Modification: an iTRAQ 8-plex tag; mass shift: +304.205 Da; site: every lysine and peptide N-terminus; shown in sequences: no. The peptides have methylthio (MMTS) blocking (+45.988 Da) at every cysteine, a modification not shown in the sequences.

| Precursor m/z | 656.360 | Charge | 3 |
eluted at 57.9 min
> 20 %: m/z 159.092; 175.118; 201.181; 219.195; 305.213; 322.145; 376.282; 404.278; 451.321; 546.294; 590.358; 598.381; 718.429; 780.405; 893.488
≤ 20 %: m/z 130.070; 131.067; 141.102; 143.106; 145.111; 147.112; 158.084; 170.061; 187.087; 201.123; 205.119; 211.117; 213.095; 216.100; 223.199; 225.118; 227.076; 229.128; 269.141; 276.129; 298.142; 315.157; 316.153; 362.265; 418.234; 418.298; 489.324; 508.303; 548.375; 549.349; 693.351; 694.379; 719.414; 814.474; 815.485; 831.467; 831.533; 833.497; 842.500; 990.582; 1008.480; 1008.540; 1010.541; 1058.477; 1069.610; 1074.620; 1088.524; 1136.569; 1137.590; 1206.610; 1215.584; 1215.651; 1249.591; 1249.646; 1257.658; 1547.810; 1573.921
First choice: VWQLQDLSFQTAAR, 99%
Modifications: only the fixed ones | Calculated monoisotopic mass: 1966.0579 Da | Share of listed intensity explained: 41% | Bonds covered: 9 of 13 | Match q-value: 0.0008 | Measured neutral mass: 1966.058 Da | Order taken from the database: Q5-D6, S8-F9, T11-A13
Fragment ions: 175.118 is y1; 418.234 is y4; 546.294 is y5; 780.405 is y7; 893.488 is y8; 1136.569 is y10; 1249.646 is y11; 404.278 is b1; 590.358 is b2; 718.429 is b3; 229.128 is y2-NH3; 814.474 is b4-NH3; 1257.658 is b8-NH3; 376.282 is a1; 159.092 is immonium W; 305.213 is whole tag

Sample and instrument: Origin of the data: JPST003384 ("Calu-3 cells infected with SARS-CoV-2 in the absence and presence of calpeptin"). Origin (species): Homo sapiens. Experimental condition: strain: Calu-3; material: cells. Peptides were produced with trypsin as the protease. The data come from TripleTOF 5600.